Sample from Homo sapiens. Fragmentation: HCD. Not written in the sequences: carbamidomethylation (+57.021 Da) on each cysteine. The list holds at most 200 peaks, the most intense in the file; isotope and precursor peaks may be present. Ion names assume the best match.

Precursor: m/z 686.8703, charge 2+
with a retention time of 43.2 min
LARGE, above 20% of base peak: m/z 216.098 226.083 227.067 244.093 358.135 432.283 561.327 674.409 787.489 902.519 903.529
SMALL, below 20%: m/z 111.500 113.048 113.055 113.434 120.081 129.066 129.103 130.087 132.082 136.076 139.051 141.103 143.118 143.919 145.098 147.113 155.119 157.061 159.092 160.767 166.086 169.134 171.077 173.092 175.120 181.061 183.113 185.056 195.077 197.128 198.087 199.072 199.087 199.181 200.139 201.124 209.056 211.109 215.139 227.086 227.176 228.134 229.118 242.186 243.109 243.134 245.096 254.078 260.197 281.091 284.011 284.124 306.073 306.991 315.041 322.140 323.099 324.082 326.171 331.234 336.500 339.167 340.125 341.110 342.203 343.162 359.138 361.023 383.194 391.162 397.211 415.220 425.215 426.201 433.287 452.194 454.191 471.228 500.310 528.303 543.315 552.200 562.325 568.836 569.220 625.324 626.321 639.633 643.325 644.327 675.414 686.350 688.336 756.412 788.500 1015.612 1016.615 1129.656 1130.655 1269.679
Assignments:
- 129.103: y1-H2O
- 130.087: y1-NH3
- 145.098: internal TA-CO
- 147.113: y1
- 173.092: internal TA
- 199.181: internal IL-CO
- 200.139: internal NI-CO
- 201.124: internal ID-CO
- 215.139: internal LE-CO
- 216.098: a2
- 226.083: b2-H2O
- 227.067: b2-NH3
- 227.086: b2-H2O isotope
- 227.176: internal IL
- 228.134: internal NI
- 229.118: internal ID
- 242.186: y2-H2O
- 243.134: internal LE
- 244.093: b2
- 245.096: b2 isotope
- 260.197: y2
- 331.234: y3
- 340.125: b3-H2O
- 341.110: b3-NH3
- 342.203: internal IDI
- 343.162: internal NID
- 358.135: b3
- 359.138: b3 isotope
- 415.220: internal LETA
- 432.283: y4
- 433.287: y4 isotope
- 454.191: b4-NH3
- 471.228: b4
- 543.315: y5-H2O
- 561.327: y5
- 569.220: b5-NH3
- 674.409: y6
- 675.414: y6 isotope
- 787.489: y7
- 788.500: y7 isotope
- 902.519: y8
- 903.529: y8 isotope
- 1015.612: y9
- 1016.615: y9 isotope
- 1129.656: y10
- 1130.655: y10 isotope
Putative peptide: NENIDILETAIK (99%)
Mods: none
Precursor mass error: +1.1 ppm
Intensity explained: 71%
Backbone bonds with an ion: 10 of 11
Protein: Pantetheine hydrolase VNN2 (VNN2, O95498)
Order not fixed by the main ion series: N1-E2